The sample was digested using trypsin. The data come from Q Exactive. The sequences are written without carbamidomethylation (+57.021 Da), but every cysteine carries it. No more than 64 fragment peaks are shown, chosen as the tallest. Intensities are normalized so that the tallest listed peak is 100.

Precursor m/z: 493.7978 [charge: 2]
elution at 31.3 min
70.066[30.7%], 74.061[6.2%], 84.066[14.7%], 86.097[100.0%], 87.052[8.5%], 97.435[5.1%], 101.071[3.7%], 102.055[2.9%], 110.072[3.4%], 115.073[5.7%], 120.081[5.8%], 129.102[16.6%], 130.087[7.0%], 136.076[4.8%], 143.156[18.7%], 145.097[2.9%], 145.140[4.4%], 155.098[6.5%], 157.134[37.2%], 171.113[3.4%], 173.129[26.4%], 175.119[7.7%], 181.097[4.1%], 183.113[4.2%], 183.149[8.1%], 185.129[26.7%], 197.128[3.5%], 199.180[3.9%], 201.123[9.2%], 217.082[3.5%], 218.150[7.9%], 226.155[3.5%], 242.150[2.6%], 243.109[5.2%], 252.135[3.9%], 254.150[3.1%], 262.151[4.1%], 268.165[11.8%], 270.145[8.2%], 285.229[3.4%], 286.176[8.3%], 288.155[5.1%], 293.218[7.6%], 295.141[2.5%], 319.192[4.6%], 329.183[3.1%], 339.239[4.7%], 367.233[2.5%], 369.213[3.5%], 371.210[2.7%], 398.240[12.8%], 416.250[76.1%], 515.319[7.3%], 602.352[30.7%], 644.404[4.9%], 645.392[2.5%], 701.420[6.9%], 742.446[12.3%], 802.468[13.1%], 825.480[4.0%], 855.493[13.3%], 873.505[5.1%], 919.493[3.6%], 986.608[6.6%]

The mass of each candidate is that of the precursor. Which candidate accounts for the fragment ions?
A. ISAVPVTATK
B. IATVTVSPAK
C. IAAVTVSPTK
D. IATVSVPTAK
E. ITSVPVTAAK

D fits best. b and y ions matched: 3 for A, 7 for B, 3 for C, 9 for D and 2 for E.

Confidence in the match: 99%
Fragment matches: immonium P (70.066), immonium T (74.061), immonium L/I (86.097), y1-H2O (129.102), y1-NH3 (130.087), a2 (157.134), b2 (185.129), int(VP) (197.128), y2-NH3 (201.123), y2 (218.150), int(PTA-H2O) (252.135), b3-H2O (268.165), int(PTA) (270.145), b3 (286.176), int(TVS) (288.155), b4-H2O (367.233), int(VPTA) (369.213), y4-H2O (398.240), y4 (416.250), y5 (515.319), y6 (602.352), y7 (701.420), y8 (802.468), y9-H2O (855.493), y9 (873.505)